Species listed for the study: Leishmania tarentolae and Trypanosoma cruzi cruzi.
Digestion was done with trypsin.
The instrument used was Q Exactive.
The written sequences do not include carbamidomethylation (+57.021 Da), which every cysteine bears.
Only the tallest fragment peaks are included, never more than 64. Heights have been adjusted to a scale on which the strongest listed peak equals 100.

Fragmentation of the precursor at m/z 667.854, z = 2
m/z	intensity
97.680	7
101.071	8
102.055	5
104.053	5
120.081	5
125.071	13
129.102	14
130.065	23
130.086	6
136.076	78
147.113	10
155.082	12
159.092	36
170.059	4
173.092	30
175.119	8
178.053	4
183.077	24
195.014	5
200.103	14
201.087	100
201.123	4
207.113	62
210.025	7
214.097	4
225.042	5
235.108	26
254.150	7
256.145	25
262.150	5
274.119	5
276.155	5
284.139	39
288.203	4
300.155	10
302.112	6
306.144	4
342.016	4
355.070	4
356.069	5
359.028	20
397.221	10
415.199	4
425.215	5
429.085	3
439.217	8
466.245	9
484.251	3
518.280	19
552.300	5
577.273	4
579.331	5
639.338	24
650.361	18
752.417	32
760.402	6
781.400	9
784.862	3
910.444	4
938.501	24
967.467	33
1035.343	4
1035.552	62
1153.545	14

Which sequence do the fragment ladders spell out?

The precursor m/z of 667.854 at charge 2+ translates to a neutral mass of 1333.693 Da.

y series | from C-terminus | start H2O + H+ (19.018):
y1 147.113: +128.095 = K
y2 276.155: +129.042 = E
y3 439.217: +163.062 = Y
y4 552.300: +113.083 = L/I
y5 639.338: +87.038 = S
y6 752.417: +113.079 = L/I
y7 938.501: +186.084 = W
y8 1035.552: +97.051 = P
Delta mass, final y ion to intact peptide (MH+): 299.15 = a gap consistent with L/I + W

Start at 1.007 (a proton) and follow the b series from the N-terminus:
b2 201.087: +200.080 = a gap consistent with A + E
b3 300.155: +99.068 = V

These steps get as far as <200.080>VPWLSLYEK, leaving the gaps open. Each L may be isoleucine.

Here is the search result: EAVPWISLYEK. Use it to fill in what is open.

200.080 = EA (calculated 200.080)
Its calculated mass is 1333.692 Da, and the precursor gives 1333.693.

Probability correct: 99%
Ions assigned:
a1	102.055
y1-H2O	129.102
y1-NH3	130.086
immonium Y	136.076
y1	147.113
immonium W	159.092
a2	173.092
b2-H2O	183.077
b2	201.087
internal-IS	201.123
internal-PW-CO	256.145
y2	276.155
internal-PW	284.139
b3	300.155
internal-PWI	397.221
y3	439.217
y8^2+	518.280
y4	552.300
y5	639.338
y6	752.417
internal-PWISLY	760.402
y7	938.501
y8	1035.552